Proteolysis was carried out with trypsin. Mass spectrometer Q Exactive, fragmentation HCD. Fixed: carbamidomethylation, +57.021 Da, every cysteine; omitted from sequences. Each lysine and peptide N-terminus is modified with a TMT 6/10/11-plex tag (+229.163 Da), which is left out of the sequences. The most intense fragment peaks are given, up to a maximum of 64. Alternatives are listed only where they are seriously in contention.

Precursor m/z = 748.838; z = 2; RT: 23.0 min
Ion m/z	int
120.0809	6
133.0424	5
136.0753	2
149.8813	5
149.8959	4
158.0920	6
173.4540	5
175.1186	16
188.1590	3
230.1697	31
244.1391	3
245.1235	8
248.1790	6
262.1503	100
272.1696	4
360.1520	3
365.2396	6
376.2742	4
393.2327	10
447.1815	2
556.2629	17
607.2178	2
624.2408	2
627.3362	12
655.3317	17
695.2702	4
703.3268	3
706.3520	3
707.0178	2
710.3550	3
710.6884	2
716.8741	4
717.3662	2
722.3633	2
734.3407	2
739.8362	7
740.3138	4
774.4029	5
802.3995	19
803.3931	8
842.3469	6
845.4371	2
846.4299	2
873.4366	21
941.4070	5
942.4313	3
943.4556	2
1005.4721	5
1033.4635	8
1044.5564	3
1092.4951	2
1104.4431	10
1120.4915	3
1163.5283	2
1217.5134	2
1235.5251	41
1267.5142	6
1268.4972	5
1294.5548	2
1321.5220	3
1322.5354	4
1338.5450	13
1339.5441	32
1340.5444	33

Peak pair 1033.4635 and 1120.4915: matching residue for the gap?
The gap amounts to 87.0280; the matching residue is serine (S) at residue mass 87.0320.

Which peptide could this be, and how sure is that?
1) YM(diox)VFACSDSR 0.90

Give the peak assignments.
120.0809 is Imm-F, 133.0424 is Imm-C(cam), 136.0753 is Imm-Y, 158.0920 is y1-NH3, 175.1186 is y1, 230.1697 is intact tag, 244.1391 is y2-H2O, 245.1235 is y2-NH3, 262.1503 is y2, 360.1520 is y3-NH3, 365.2396 is a1, 393.2327 is b1, 447.1815 is y4-NH3, 556.2629 is b2, 607.2178 is y5-NH3, 624.2408 is y5, 627.3362 is a3, 655.3317 is b3, 695.2702 is y6, 739.8362 is prec-H2O++, 774.4029 is a4, 802.3995 is b4, 842.3469 is y7, 845.4371 is a5, 873.4366 is b5, 941.4070 is y8, 1005.4721 is a6, 1033.4635 is b6, 1104.4431 is y9, 1120.4915 is b7, 1217.5134 is b8-H2O, 1235.5251 is b8

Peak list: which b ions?
b1, b2, b3, b4, b5, b6, b7 and b8.

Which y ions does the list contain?
y1, y2, y5, y6, y7, y8 and y9.